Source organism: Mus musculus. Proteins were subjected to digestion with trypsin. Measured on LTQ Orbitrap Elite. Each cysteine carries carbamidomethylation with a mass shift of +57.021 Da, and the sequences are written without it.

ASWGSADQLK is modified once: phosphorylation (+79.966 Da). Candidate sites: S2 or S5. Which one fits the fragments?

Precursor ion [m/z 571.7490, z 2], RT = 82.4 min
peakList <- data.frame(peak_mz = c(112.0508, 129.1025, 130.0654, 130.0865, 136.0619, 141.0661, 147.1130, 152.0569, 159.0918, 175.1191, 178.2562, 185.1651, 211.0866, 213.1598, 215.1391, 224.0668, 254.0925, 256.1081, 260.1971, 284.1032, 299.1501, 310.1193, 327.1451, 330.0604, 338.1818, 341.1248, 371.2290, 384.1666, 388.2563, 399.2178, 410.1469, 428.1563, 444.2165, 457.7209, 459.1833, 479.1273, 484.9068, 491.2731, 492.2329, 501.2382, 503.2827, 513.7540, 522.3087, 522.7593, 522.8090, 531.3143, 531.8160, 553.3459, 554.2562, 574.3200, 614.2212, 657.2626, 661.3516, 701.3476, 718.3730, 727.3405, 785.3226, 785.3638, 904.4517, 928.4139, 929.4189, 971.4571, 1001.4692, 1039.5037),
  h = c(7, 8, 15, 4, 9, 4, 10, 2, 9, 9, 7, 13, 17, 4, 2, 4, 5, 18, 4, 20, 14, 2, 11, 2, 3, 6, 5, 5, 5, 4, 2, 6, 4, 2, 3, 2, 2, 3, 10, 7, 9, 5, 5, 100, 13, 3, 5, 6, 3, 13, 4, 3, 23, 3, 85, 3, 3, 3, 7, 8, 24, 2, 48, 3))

Assigned site S2: AS(ph)WGSADQLK. With the modification on S2 there is a fit to y6 at 661.3516, y7 at 718.3730 and y8 at 904.4517; with it on S5 there is not.

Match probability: 0.99
Marked peaks:
147.1130: y1
260.1971: y2
388.2563: y3
503.2827: y4
574.3200: y5
661.3516: y6
718.3730: y7
904.4517: y8
129.1025: y1-18
130.0865: y1-17
371.2290: y3-17
701.3476: y7-17
444.2165: y8-17^2
141.0661: b2-98
327.1451: b3-98
384.1666: b4-98
657.2626: b7-98
785.3226: b8-98
522.7593: p-98^2
159.0918: immonium W